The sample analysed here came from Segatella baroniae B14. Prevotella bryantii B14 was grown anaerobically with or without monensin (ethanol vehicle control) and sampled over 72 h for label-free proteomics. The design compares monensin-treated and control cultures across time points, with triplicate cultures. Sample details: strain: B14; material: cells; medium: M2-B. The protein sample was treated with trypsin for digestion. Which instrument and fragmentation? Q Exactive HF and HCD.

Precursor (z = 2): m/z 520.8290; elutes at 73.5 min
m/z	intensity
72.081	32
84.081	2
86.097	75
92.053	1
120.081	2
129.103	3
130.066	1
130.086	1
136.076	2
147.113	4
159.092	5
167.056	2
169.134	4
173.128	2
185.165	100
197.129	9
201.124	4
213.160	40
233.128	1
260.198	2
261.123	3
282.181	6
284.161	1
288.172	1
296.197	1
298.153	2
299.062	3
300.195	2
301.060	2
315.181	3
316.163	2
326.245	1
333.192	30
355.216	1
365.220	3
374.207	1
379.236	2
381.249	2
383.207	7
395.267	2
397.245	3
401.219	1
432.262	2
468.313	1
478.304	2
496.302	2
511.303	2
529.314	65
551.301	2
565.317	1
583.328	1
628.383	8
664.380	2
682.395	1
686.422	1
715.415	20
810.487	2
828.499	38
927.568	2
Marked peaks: {"Imm-V": 72.08, "Imm-K-NH3": 84.08, "Imm-L/I": 86.10, "y(1)-H2O": 129.10, "y(1)-NH3": 130.09, "y(1)": 147.11, "Imm-W": 159.09, "internal VP-CO": 169.13, "internal LS-CO": 173.13, "a(2)": 185.17, "internal VP": 197.13, "internal LS": 201.12, "b(2)": 213.16, "internal VLS-H2O": 282.18, "internal SVP": 284.16, "internal VPV": 296.20, "internal VLS": 300.20, "y(2)-H2O": 315.18, "y(2)-NH3": 316.16, "b(3)": 326.25, "y(2)": 333.19, "internal PVW": 383.21, "b(4)-H2O": 395.27, "internal LSVP": 397.25, "y(3)": 432.26, "y(4)-H2O": 511.30, "y(4)": 529.31, "y(5)": 628.38, "y(6)": 715.42, "y(7)-H2O": 810.49, "y(7)": 828.50, "y(8)": 927.57}
Rank 1: LVLSVPVWK
Chance of being right: 99%
Elemental formula: C52H85N11O11
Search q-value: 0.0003
Neutral mass: 1039.643 Da